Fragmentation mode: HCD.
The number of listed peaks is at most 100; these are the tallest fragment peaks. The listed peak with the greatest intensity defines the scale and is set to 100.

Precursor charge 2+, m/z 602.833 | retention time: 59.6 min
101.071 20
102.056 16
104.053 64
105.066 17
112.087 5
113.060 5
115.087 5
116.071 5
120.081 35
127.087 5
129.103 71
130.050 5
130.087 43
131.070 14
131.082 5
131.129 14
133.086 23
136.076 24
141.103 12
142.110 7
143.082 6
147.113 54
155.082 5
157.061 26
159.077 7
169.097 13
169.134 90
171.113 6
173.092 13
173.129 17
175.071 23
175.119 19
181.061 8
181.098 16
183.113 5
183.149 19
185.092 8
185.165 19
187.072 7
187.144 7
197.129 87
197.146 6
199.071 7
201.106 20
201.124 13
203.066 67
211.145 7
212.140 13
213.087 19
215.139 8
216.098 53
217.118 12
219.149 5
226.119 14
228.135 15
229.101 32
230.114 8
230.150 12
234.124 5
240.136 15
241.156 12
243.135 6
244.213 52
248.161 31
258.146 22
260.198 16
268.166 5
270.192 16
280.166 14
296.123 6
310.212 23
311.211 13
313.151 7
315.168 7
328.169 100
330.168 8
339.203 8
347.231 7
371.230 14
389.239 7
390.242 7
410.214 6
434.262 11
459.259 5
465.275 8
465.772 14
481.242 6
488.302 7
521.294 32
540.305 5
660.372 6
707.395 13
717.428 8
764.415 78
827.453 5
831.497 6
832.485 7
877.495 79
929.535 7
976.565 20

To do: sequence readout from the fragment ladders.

The neutral mass calculated from the precursor m/z 602.833 and charge 2+ is 1203.651 Da.

y ladder from the C-terminus, baseline water + proton = 19.018:
y1 147.113: +128.095 = K
y2 248.161: +101.048 = T
y3 347.231: +99.070 = V
y4 434.262: +87.031 = S
y5 521.294: +87.032 = S
y7 707.395: +186.101 = a gap (could be S + V, in either order)
y8 764.415: +57.020 = G
y9 877.495: +113.080 = L/I
y10 976.565: +99.070 = V
Mass difference, last y ion to MH+: 228.09 = a gap (could be D + L/I, or E + V, or M + P, or N + N, in either order)

b series, read from the N-terminus, starting from a proton (1.007):
b2 229.101: +228.094 = a gap (could be D + L/I, or E + V, or M + P, or N + N, in either order)
b3 328.169: +99.068 = V

Reading, N- to C-terminus: (228.094 Da)VLG(186.101 Da)SSVTK (unresolved stretches are given as masses). Leu and Ile weigh the same, so both are written L.

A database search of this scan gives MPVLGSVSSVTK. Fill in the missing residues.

228.094 Da is MP, whose residues add up to 228.093.
186.101 Da is SV, whose residues add up to 186.100.
Total: 1203.653 Da calculated, 1203.651 Da from the precursor.

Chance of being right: 99%
Labelled peaks:
y1 147.113
y2 248.161
y3 347.231
y4 434.262
y5 521.294
y7 707.395
y8 764.415
y9 877.495
y10 976.565
b2 229.101
b3 328.169
y1-H2O 129.103
y1-NH3 130.087
y2-H2O 230.150
a2 201.106
int(LGS-H2O) 240.136
int(LGS) 258.146
int(PVL) 310.212
imm M 104.053